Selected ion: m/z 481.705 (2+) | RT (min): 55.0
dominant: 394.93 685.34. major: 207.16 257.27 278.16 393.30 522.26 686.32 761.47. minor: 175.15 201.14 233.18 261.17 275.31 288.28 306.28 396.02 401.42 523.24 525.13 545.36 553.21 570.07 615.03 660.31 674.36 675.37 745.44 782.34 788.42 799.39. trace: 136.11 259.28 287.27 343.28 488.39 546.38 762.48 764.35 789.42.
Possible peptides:
* YNYESMR | near certain, 99%
Molecular formula: C41H59N11O14S
Calculated mass: 961.3964 Da
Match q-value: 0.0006
From protein: Oligopeptidase B (B9G79_03490, A0A1Z3N5E9)
Position in protein: 394-400
Measured neutral mass: 961.395 Da
Peak labels: 175.15 = y1, 261.17 = b2-NH3, 278.16 = b2, 288.28 = y2-H2O, 306.28 = y2, 343.28 = y5++, 393.30 = y3, 522.26 = y4, 523.24 = y4 isotope, 553.21 = b4-NH3, 685.34 = y5, 686.32 = y5 isotope, 782.34 = y6-NH3, 788.42 = b6, 789.42 = b6 isotope, 799.39 = y6

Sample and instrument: Experimental condition: organism: Bdellovibrio bacteriovorus; material: cells; extract: sucrose gradient top fraction (soluble cytosolic proteins); method: LTQ Orbitrap Velos, CID, 120 min stepped gradient. Proteolysis: trypsin. The method of fragmentation was CID. Low-resolution MS/MS; allow 0.5 m/z on fragment masses.